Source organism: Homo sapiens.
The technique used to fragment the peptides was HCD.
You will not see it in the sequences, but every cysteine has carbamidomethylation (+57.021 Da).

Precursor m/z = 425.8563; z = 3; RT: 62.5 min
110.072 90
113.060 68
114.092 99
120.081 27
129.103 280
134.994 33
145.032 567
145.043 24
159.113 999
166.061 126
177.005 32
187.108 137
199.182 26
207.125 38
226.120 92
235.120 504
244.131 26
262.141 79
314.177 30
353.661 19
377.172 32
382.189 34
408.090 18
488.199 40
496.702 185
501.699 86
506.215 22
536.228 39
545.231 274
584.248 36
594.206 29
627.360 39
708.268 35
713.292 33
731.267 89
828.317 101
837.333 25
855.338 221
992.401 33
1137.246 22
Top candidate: SVPHFSDEDKD (0.99)
Modifications: none; Formula: C54H78N14O22; Calculated monoisotopic mass: 1274.5415 Da; Mass error: +4.4 ppm; Backbone bonds with an ion: 7 of 10; Species: Homo sapiens; Observed mass: 1274.547 Da; Stretches of unproven order: S1-V2, S6-D7, K10-D11
Peak labels: 159.113 = a2, 235.120 = int. PH, 545.231 = y9^2, 855.338 = y7, 496.702 = y8^2, 187.108 = b2, 110.072 = imm H, 262.141 = y2, 488.199 = y4-H2O, 536.228 = y9-H2O^2, 207.125 = int. PH-CO, 584.248 = int. PHFSD, 708.268 = y6, 382.189 = int. PHF, 992.401 = y8, 713.292 = int. PHFSDE, 377.172 = y3, 120.081 = imm F, 244.131 = y2-H2O, 837.333 = y7-H2O, 506.215 = y4